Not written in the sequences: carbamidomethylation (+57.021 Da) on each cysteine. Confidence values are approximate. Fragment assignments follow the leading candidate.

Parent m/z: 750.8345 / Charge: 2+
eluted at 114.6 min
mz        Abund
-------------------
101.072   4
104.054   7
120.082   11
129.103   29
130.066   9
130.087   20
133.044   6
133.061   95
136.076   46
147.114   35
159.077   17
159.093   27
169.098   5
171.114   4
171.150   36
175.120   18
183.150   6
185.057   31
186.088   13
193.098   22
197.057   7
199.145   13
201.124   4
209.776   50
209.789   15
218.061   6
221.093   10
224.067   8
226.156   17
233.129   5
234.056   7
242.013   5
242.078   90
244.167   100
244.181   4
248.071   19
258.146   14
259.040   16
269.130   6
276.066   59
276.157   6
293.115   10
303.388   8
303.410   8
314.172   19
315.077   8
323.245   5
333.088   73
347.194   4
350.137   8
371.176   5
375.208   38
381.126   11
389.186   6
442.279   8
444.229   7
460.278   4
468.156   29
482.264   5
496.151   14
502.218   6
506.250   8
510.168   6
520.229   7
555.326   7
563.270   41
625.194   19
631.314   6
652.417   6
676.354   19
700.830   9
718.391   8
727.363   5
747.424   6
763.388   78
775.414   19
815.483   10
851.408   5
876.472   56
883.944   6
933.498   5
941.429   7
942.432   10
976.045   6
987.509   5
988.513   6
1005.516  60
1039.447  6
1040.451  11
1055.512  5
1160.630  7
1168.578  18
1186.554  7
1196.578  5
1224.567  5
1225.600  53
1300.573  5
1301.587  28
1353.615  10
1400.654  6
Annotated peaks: 244.17 y2, 763.39 y7, 333.09 b3, 1005.52 y9, 276.07 b2, 876.47 y8, 1225.60 y11, 136.08 imm. Y, 563.27 y5, 375.21 y3, 147.11 y1, 468.16 a4, 129.10 y1-H2O, 193.10 internal-GY-CO, 130.09 y1-NH3, 676.35 y6, 625.19 b5, 248.07 a2, 1168.58 y10, 226.16 y2-H2O, 496.15 b4, 258.15 internal-SLG, 381.13 internal-CGY, 221.09 internal-GY, 293.12 internal-YE, 506.25 y4, 350.14 internal-GYE, 315.08 b3-H2O, 104.05 imm. M, 389.19 internal-SLGM, 510.17 internal-CGYE, 133.04 imm. C(cam), 218.06 internal-CG, 988.51 y9-H2O 13C, 987.51 y9-H2O, 201.12 internal-IS, 171.11 internal-LG
Plausible peptides:
#1 DCGYEISLGMMPK 0.99
PTMs: only the fixed ones
Precursor error: +5.7 ppm
Backbone bonds with an ion: 11 of 12
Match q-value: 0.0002
Precursor neutral mass: 1499.654 Da
Order taken from the database: D1-C2

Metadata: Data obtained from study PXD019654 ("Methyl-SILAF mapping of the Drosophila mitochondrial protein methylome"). The sample under study is from Drosophila melanogaster. Proteins were digested with trypsin. Fragmentation technique: HCD.